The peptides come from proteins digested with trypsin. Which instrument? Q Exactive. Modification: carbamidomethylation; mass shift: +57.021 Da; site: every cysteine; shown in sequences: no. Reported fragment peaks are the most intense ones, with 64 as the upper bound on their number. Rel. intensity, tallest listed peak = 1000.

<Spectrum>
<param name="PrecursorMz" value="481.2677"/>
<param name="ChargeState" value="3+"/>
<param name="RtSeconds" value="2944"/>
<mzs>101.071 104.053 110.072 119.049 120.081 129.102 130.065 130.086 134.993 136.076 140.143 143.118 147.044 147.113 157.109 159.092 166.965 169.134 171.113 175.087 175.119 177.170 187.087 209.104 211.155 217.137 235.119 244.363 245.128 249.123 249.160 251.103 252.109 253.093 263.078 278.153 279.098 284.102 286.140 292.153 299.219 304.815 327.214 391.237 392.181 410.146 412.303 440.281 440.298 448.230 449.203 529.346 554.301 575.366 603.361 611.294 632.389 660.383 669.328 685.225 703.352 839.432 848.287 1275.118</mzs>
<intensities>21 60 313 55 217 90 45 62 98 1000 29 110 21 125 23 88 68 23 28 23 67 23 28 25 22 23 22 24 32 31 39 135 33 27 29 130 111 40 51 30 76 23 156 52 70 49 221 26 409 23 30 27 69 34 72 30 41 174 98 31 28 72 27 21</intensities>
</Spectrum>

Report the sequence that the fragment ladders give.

The 3+ precursor at m/z 481.2677 corresponds to a neutral mass of 1440.781 Da.

Series: y; read from: C-terminus; start: water plus a proton (19.018):
y1 147.113: +128.095 = K
y2 278.153: +131.040 = M
y3 391.237: +113.084 = L/I
y4 554.301: +163.064 = Y
y5 669.328: +115.027 = D
y7 839.432: +170.104 = perhaps A + V, or G + L/I (order unknown)
From the final y ion to the whole peptide (MH+): 602.36 = a gap, left open

The b series is read from the N-terminus and starts from a proton (1.007):
b(n) 327.214: +326.207 = a gap, left open
b(n) 440.298: +113.084 = L/I
b(n) 603.361: +163.063 = Y
b(n) 660.383: +57.022 = G

Joining the ladders at b 660.383 and y 669.328: 113.08 = L/I

The steps fix [326.207 Da]LYGLDYLMK, where a mass stands for residues that they leave open. L = Leu or Ile.

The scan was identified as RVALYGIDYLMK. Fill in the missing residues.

326.207 Da is RVA, whose residues add up to 326.207.
The whole peptide comes to 1440.780 Da, against 1440.781 measured.

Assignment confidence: firm, 99%
Annotated peaks: 147.113 [y1]; 278.153 [y2]; 391.237 [y3]; 554.301 [y4]; 669.328 [y5]; 839.432 [y7]; 327.214 [b3]; 440.298 [b4]; 603.361 [b5]; 660.383 [b6]; 129.102 [y1-H2O]; 130.086 [y1-NH3]; 120.081 [b2-NH3^2+]; 299.219 [a3]; 412.303 [a4]; 575.366 [a5]; 632.389 [a6]; 143.118 [internal-VA-CO]; 171.113 [internal-VA]; 251.103 [internal-DY-CO]; 279.098 [internal-DY]; 286.140 [internal-GID]; 392.181 [internal-IDY]; 449.203 [internal-YGID]; 104.053 [Imm-M]; 136.076 [Imm-Y]